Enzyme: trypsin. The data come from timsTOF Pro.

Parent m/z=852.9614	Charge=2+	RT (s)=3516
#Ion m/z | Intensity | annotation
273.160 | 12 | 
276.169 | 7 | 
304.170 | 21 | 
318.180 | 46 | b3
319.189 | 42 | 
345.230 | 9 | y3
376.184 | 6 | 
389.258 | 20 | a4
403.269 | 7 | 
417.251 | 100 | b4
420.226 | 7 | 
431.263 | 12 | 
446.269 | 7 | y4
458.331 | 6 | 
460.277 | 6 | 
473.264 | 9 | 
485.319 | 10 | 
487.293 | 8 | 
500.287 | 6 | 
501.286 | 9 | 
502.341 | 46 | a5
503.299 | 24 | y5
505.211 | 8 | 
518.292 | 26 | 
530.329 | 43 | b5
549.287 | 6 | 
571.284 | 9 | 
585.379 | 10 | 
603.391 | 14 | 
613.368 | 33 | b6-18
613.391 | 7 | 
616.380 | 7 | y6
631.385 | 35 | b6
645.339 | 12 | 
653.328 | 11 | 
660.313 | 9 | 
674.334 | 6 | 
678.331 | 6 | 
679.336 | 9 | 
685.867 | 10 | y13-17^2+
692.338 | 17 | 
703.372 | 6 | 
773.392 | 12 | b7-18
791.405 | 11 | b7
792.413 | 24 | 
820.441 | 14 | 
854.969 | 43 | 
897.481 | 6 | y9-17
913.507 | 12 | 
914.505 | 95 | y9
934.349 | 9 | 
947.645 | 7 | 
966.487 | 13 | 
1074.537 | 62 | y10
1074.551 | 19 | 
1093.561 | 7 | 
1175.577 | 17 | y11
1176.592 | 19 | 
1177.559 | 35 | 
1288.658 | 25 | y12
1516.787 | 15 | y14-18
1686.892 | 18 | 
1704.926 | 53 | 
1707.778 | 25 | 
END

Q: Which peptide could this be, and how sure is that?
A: LGFVLTC[+57.0215]PSNLGTGLR
Match confidence: confident
Alternatives: none in contention

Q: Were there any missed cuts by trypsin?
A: Count: 0.